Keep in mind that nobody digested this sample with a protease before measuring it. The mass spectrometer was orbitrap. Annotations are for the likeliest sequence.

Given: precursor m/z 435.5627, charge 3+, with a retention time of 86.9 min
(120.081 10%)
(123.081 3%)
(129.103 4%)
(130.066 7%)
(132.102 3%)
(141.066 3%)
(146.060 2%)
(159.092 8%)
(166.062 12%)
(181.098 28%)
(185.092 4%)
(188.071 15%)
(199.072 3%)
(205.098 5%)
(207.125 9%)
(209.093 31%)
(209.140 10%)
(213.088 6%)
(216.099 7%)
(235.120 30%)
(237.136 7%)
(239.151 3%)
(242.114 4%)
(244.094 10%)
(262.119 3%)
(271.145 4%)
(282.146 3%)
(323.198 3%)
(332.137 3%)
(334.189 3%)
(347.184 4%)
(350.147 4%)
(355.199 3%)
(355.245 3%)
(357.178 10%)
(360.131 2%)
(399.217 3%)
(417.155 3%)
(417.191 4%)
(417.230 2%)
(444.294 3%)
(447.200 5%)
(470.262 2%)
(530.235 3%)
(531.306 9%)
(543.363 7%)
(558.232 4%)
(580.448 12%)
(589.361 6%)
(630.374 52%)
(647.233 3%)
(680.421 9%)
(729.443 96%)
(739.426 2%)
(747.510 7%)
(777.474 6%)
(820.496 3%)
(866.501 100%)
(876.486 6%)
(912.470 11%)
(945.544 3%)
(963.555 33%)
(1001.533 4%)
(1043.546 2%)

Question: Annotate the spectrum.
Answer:
205.098  y1
262.119  y2
531.306  y4
630.374  y5
729.443  y6
866.501  y7
963.555  y8
209.093  b2-H2O
558.232  b5-H2O
912.470  b8-H2O
185.092  int. PD-CO
207.125  int. PH-CO
209.140  int. HV-CO
213.088  int. PD
235.120  int. PH
237.136  int. HV
334.189  int. PHV
350.147  int. DPH
355.245  int. VVR
447.200  int. PDPH
589.361  int. PHVVR
159.092  imm W

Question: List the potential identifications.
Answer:
1. EPDPHVVRIGW (prob. 0.99)

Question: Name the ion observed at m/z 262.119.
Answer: The peak at m/z 262.119 belongs to y2, i.e. the last 2 residues (GW), charge 1+.